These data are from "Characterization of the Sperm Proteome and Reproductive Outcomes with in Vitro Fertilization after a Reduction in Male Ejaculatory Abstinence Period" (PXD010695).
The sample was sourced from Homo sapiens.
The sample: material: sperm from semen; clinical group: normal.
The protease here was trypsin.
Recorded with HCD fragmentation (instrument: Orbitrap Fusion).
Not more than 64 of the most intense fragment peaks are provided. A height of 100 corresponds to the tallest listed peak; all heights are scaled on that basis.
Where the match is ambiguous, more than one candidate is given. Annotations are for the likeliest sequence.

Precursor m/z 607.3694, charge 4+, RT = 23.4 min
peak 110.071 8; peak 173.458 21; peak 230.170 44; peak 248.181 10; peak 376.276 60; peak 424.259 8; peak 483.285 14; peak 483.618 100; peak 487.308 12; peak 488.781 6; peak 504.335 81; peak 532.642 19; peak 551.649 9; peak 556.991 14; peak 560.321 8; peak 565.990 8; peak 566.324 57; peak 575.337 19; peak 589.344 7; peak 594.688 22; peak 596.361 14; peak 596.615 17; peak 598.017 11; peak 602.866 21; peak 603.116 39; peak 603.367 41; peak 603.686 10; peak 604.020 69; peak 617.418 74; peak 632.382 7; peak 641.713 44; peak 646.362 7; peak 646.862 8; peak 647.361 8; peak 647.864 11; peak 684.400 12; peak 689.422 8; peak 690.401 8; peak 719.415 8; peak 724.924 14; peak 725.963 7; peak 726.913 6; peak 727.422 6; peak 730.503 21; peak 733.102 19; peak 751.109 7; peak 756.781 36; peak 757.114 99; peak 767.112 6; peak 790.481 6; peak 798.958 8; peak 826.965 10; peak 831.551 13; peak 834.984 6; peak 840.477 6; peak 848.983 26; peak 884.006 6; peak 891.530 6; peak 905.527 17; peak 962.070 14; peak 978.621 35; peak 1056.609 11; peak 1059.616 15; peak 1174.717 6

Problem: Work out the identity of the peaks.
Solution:
y1	376.276
y2	504.335
y3	617.418
y4	730.503
y5	831.551
y6	978.621
y8++	725.963
y9++	790.481
y11+++	689.422
b3++	424.259
b4++	488.781
b6++	724.924
b6+++	483.618
b7+++	532.642
b8++	848.983
b8+++	566.324
b9++	905.527
b9+++	604.020
b10++	962.070
b10+++	641.713
b11+++	684.400
y2-NH3	487.308
b8-NH3++	840.477
precursor-H2O++++	602.866
precursor-NH3++++	603.116
whole tag	230.170
precursor-NH3++++ isotope	603.367

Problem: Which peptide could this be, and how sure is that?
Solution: [TMT6plex]-MK[TMT6plex]EEK[TMT6plex]DFTILQK[TMT6plex]
Estimated confidence: confident, 99%